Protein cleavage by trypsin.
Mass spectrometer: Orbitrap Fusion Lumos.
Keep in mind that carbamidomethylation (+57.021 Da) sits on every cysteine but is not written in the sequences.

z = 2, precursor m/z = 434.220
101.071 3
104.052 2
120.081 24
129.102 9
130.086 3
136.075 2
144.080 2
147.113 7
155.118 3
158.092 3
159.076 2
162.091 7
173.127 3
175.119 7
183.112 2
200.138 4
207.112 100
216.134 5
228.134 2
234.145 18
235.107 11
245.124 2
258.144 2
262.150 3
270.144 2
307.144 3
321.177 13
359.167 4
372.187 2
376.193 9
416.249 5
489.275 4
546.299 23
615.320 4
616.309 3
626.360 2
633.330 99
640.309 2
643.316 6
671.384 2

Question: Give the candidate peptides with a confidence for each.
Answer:
1. SFSGLNSR (confidence 0.99)

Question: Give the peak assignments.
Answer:
  120.081 immonium F
  158.092 y1-NH3
  175.119 y1
  200.138 LN-CO internal
  207.112 a2
  228.134 LN internal
  235.107 b2
  245.124 y2-NH3
  258.144 SGL internal
  262.150 y2
  359.167 y3-NH3
  372.187 SGLN internal
  376.193 y3
  489.275 y4
  546.299 y5
  615.320 y6-H2O
  616.309 y6-NH3
  633.330 y6

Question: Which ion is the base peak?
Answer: m/z 207.112 represents a2, namely the first 2 residues (SF), charge 1+, minus CO.

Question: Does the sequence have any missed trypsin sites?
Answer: Zero missed sites.

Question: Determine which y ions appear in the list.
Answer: y1, y2, y3, y4, y5 and y6.